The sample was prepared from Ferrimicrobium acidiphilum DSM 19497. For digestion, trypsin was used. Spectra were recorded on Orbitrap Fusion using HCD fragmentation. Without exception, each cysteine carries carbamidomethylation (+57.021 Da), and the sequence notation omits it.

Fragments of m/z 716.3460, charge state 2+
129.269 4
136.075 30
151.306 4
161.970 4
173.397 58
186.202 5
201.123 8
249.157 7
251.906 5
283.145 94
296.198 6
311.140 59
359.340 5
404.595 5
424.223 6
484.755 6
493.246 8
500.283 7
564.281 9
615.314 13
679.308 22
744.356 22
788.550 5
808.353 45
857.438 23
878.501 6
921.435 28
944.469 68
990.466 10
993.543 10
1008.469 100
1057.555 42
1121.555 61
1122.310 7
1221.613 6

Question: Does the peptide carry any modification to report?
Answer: Yes. Modification list: oxidation on M10.

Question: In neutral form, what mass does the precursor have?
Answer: The m/z less the proton mass (1.00728), all multiplied by 2, is 1430.677 Da.

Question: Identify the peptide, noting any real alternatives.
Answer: {"FYLSLEDELM[+15.9949]R": "confident"}

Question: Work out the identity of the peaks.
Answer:
564.281 → y4
679.308 → y5
808.353 → y6
921.435 → y7
1008.469 → y8
1121.555 → y9
311.140 → b2
424.223 → b3
500.283 → y4-CH4SO
615.314 → y5-CH4SO
744.356 → y6-CH4SO
857.438 → y7-CH4SO
944.469 → y8-CH4SO
990.466 → y8-H2O
1057.555 → y9-CH4SO
493.246 → b4-H2O
283.145 → a2
201.123 → LS internal
136.075 → imm Y

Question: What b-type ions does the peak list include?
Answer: b2 and b3.

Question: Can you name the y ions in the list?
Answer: y4, y5, y6, y7, y8 and y9.

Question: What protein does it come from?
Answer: Protein translocase subunit SecA (secA, A0A0D8FVV7), residues 580 to 590.

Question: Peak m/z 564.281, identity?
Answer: Ion y4 is the peak at m/z 564.281: the last 4 residues (ELMR), charge 1+.